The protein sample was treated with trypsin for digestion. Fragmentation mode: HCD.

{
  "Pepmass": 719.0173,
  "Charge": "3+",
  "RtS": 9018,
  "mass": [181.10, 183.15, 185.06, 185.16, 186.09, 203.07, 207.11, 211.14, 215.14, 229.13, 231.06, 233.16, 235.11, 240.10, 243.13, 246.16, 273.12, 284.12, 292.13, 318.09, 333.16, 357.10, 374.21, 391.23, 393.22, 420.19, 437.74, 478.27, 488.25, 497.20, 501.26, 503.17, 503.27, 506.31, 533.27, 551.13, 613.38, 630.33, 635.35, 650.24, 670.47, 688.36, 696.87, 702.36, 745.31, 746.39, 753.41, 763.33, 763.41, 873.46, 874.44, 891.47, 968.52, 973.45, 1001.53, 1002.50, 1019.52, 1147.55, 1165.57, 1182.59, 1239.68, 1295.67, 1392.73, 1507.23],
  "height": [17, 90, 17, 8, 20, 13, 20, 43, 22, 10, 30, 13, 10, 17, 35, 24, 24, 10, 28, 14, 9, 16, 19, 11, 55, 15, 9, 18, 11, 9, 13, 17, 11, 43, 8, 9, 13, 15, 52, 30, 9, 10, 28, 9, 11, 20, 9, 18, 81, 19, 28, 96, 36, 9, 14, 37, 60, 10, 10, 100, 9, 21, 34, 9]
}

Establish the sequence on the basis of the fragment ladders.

Precursor (3+) at m/z 719.0173: neutral mass 2154.030 Da.

y series from the C-terminal end, starting value H2O + H+ (19.018):
y2 246.16: +227.14 = a gap, perhaps A + R, or L/I + N, or Q + V
y3 393.22: +147.06 = F
y4 506.31: +113.09 = L/I
y5 635.35: +129.04 = E
y6 763.41: +128.06 = Q
y7 891.47: +128.06 = Q
y8 1019.52: +128.05 = Q
y9 1182.59: +163.07 = Y
y10 1295.67: +113.08 = L/I
y11 1392.73: +97.06 = P
Beyond the last y ion, up to the whole peptide (MH+): 762.31 = a gap, not read here

b ladder from the N-terminus, baseline proton = 1.007:
b2 231.06: +230.05 = possibly D + D
b3 318.09: +87.03 = S
b5 503.17: +185.08 = a gap, perhaps A + N, or G + Q
b6 650.24: +147.07 = F
b7 763.33: +113.09 = L/I
b9 973.45: +210.12 = a gap, perhaps L/I + P

What the steps support is <gap 230.05>S<gap 185.08>FLPLYQQQELF<gap 227.14>; they leave the rest open. L stands for leucine or isoleucine, which have the same mass.

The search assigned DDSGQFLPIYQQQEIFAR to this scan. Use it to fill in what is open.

Gap 230.05 -> DD (230.054)
Gap 185.08 -> GQ (185.080)
Gap 227.14 -> AR (227.138)
Whole peptide: calculated 2154.038 Da, measured 2154.030.

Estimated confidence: 99%
Fragment assignments: internal LP-CO 183.15, internal GQ 186.09, a2 203.07, internal LP 211.14, internal EI-CO 215.14, y2-NH3 229.13, b2 231.06, internal EI 243.13, y2 246.16, internal SGQ 273.12, internal YQ 292.13, b3 318.09, internal GQF 333.16, b4-H2O 357.10, internal PIY 374.21, y3 393.22, internal YQQ 420.19, y8-H2O++ 501.26, b5 503.17, y4 506.31, internal IYQQ 533.27, internal PIYQQ 630.33, y5 635.35, b6 650.24, y11-NH3++ 688.36, y11++ 696.87, b7-H2O 745.31, y6-NH3 746.39, y12++ 753.41, b7 763.33, y6 763.41, y7-H2O 873.46, y7-NH3 874.44, y7 891.47, b9 973.45, y8-NH3 1002.50, y8 1019.52, y9-NH3 1165.57, y9 1182.59, y10 1295.67, y11 1392.73